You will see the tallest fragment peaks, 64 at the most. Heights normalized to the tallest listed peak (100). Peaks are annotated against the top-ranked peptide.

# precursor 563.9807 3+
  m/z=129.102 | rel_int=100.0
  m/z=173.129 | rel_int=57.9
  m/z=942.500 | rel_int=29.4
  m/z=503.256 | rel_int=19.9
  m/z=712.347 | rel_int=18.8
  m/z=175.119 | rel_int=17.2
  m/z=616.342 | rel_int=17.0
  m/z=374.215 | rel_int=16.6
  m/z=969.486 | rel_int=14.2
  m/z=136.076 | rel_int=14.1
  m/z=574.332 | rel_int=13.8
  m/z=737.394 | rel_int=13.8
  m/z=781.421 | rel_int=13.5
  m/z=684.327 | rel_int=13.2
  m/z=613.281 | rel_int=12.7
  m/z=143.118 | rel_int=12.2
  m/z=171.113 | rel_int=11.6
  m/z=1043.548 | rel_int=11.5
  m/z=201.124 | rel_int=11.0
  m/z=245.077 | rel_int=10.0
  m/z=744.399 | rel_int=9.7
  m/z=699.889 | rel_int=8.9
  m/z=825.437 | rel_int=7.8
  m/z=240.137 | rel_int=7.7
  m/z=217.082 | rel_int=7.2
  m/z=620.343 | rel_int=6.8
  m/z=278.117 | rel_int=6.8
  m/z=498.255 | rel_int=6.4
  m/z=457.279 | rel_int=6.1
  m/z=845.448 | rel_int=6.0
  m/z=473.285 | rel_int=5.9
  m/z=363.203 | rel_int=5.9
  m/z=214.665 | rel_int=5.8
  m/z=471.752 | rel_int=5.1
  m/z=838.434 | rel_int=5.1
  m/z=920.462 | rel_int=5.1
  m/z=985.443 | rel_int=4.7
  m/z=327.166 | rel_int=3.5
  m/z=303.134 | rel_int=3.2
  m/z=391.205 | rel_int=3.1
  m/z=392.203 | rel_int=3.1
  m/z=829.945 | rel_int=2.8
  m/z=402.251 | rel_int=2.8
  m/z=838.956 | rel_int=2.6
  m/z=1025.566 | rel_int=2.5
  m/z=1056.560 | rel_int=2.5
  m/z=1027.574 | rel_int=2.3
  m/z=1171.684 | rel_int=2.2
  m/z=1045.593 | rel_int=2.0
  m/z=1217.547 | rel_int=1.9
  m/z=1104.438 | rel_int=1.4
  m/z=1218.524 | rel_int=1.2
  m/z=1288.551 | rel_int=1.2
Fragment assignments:
y1 +R: 175.119
y4 +GAA: 374.215
y5 +E: 503.256
y6 +L: 616.342
y7 +Q: 744.399
y8 +T: 845.448
y9 +P: 942.500
y9 2+: 471.752
y10 +T: 1043.548
y14 2+: 699.889
y15 2+ +Y: 781.421
PTQ internal: 327.166
imm Y: 136.076
Top candidate: KYGGLKTPTQLEGAAR
Probability correct: 99%
Alternatives: nothing close
PTMs: none | Elemental formula: C74H124N22O23 | Intensity explained: 30% | Cleavages seen: 10 of 15 | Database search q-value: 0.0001 | Taxon: Mus musculus | Stretches of unproven order: G3-K6, G13-A15

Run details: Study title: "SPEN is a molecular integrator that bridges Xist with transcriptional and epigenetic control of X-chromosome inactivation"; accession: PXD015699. Sample source (organism): Mus musculus. Recorded for this sample: material: nuclear extract; extract: GFP-trap immunoprecipitate. The proteins had been digested by trypsin. Instrument: Q Exactive HF-X, HCD.